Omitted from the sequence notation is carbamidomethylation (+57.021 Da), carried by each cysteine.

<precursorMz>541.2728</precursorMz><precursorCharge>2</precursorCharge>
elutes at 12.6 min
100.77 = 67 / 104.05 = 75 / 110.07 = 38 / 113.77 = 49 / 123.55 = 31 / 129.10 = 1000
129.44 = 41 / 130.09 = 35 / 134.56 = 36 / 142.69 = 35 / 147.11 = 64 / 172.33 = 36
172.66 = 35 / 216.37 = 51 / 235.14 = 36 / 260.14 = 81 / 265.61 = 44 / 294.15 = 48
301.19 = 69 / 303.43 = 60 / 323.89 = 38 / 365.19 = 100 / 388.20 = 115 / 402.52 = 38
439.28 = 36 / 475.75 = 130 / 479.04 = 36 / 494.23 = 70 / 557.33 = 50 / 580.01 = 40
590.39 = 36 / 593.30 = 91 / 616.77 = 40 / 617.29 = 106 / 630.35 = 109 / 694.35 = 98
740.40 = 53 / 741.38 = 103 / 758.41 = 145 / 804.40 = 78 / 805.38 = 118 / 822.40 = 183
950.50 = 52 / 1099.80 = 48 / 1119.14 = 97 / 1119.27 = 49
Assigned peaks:
y1 +K 147.11
y2 +M[Oxidation] 294.15
y3 +A 365.19
y4 +E 494.23
y5 +V 593.30
y6 +T 694.35
y7 +Q 822.40
y8 +K 950.50
y8(2+) 475.75
b2 +MK 260.14
b3 +Q 388.20
y1-18 129.10
y1-17 130.09
y3-64 301.19
y6-64 630.35
y7-64 758.41
y7-18 804.40
y7-17 805.38
imm(M) 104.05
Interpretation: MKQTVEAM[Oxidation]K - 0.99
Modified residues: oxidation on M8
Formula: C44H80N12O15S2
Matched intensity: 67%
Protein's organism: Homo sapiens

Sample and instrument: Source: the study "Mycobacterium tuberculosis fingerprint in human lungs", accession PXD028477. Species in the dataset: Homo sapiens and Mycobacterium tuberculosis H37Rv. Sample details: material: exhaled breath condensate; extract: total protein, trypsin digest. Digestion: trypsin. Instrument = Q Exactive HF-X.